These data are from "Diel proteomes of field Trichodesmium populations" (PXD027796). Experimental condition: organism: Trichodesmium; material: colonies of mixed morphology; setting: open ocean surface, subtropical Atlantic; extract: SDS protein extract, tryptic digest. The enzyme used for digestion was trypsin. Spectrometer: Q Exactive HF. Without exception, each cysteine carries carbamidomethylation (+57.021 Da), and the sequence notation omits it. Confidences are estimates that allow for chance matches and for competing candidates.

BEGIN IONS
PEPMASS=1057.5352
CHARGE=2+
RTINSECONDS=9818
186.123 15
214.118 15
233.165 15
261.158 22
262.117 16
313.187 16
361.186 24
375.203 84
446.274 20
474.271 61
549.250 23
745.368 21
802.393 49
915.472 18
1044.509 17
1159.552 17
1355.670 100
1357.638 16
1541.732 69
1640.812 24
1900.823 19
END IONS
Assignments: 549.25 y5 | 745.37 y7 +PV | 802.39 y8 +G | 915.47 y9 +L | 1044.51 y10 +E | 1159.55 y11 +D | 1355.67 y13 +PV | 1541.73 y15 +GE | 1640.81 y16 +V | 261.16 b2 +IF | 375.20 b3 +N | 474.27 b4 +V | 233.17 a2 | 446.27 a4 | 186.12 internal NV-CO | 214.12 internal NV | 262.12 internal FN | 313.19 internal NVV | 361.19 internal FNV
Top hit: IFNVVGEPVDELGPVGTEDK (prob. 0.99)
Explained intensity: 95%
Backbone bonds with an ion: 11 of 19
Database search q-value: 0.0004
Measured neutral mass: 2113.056 Da
Order not fixed by the main ion series: I1-F2, G6-E7, P8-V9, P14-V15, G16-K20